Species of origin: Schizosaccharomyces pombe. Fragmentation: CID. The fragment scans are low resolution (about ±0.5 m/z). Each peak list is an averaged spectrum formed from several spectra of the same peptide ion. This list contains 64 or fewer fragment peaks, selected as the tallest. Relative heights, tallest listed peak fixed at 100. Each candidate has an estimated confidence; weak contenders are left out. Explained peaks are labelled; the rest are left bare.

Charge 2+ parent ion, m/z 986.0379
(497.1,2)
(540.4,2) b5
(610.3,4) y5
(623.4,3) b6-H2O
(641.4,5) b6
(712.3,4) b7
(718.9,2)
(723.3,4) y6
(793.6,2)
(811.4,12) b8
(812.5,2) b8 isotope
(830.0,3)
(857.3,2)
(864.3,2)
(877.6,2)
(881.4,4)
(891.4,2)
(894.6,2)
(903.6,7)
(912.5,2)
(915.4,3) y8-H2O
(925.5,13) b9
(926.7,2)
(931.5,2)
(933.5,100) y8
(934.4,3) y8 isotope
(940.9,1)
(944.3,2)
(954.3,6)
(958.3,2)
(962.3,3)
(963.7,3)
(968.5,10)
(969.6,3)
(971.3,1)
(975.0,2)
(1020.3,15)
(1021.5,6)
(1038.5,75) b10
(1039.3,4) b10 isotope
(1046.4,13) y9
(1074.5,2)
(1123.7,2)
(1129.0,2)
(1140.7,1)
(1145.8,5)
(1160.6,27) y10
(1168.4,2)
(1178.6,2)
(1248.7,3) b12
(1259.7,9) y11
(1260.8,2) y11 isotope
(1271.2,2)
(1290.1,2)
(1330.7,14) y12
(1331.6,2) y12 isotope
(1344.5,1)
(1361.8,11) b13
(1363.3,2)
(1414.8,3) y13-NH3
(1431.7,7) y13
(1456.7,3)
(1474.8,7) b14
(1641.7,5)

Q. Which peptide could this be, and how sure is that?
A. SIEPLTAVNIPLILDSFE
Posterior probability: 0.99
Runners-up: -